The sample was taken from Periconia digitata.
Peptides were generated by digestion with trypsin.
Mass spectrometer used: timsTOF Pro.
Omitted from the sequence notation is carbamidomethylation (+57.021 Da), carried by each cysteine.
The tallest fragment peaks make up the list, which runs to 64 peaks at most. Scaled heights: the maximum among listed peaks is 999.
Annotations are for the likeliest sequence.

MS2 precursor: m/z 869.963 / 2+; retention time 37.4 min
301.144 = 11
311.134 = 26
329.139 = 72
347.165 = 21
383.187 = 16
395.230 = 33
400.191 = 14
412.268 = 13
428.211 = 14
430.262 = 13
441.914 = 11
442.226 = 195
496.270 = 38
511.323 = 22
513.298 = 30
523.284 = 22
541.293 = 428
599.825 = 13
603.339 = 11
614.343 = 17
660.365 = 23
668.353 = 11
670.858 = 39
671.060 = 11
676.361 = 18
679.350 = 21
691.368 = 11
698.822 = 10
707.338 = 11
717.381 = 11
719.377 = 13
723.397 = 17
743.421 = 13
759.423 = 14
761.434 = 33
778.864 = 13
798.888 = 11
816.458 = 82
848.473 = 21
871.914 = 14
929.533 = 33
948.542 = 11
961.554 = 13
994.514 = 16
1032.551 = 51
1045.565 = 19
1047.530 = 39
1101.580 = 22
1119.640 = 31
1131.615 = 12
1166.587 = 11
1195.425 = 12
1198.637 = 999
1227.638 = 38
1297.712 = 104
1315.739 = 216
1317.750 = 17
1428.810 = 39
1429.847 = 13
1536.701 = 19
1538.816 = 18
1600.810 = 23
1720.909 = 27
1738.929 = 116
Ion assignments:
y12	1198.637
b5	541.293
b4	442.226
precursor	1738.929
y13	1297.712
y8	816.458
b3	329.139
y9	929.533
a5	513.298
b3-H2O	311.134
b5-H2O	523.284
y11	1101.580
y3	347.165
y15	1538.816
internal PGDI	383.187
y12 2+	599.825
y7	717.381
a3	301.144
Plausible peptides:
#1 AEQLVPGDIVSVAIGDR [near certain]
Monoisotopic mass: 1737.9261 Da
Matched intensity: 67%
Cleavages seen: 9 of 16
Taxon: Periconia digitata
Precursor neutral mass: 1737.911 Da
Stretches of unproven order: A1-E2, G7-D8, S11-I14, G15-R17